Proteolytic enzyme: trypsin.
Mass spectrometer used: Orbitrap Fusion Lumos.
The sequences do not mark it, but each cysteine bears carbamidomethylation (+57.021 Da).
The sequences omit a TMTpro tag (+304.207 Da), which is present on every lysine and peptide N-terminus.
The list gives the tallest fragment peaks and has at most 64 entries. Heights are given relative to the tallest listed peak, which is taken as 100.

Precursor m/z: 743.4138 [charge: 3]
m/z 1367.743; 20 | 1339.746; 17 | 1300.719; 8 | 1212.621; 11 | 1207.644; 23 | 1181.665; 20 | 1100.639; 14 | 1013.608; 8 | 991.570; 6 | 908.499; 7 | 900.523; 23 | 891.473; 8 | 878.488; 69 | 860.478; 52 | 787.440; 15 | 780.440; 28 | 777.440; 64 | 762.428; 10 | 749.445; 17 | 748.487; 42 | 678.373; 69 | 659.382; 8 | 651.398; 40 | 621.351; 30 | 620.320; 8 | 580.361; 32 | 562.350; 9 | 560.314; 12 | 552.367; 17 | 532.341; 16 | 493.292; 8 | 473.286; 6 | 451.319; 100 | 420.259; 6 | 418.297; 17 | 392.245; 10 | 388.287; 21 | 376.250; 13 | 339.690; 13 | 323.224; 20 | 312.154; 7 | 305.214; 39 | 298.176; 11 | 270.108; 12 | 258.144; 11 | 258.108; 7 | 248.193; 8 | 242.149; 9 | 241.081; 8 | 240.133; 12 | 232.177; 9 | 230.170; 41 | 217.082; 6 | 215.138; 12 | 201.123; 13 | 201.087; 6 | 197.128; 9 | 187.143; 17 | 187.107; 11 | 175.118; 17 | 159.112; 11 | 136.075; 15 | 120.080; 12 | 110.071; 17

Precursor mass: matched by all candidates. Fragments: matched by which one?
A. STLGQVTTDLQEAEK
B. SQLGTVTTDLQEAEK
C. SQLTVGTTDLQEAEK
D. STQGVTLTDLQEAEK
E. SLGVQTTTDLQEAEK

Answer: D, STQGVTLTDLQEAEK. The counts of b and y ions that match are 9 for A, 8 for B, 8 for C, 13 for D and 9 for E.

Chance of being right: 0.99
Ions assigned: 451.319 (y1); 580.361 (y2); 651.398 (y3); 780.440 (y4); 908.499 (y5); 392.245 (b1); 493.292 (b2); 621.351 (b3); 678.373 (b4); 777.440 (b5); 878.488 (b6); 991.570 (b7); 1207.644 (b9); 562.350 (y2-H2O); 762.428 (y4-H2O); 891.473 (y5-NH3); 860.478 (b6-H2O); 749.445 (a5); 187.143 (int TL-CO); 197.128 (int TL-H2O); 201.087 (int EA); 201.123 (int VT); 215.138 (int TL); 217.082 (int TD); 240.133 (int GVT-H2O); 242.149 (int LQ); 258.108 (int QE); 258.144 (int GVT); 305.214 (whole tag)
Likely co-fragmented peptide: AEDKEWIPVTK (3+), giving 552.367 (y2); 620.320 (b3); 748.487 (y4); 1181.665 (b5); 1367.743 (b6)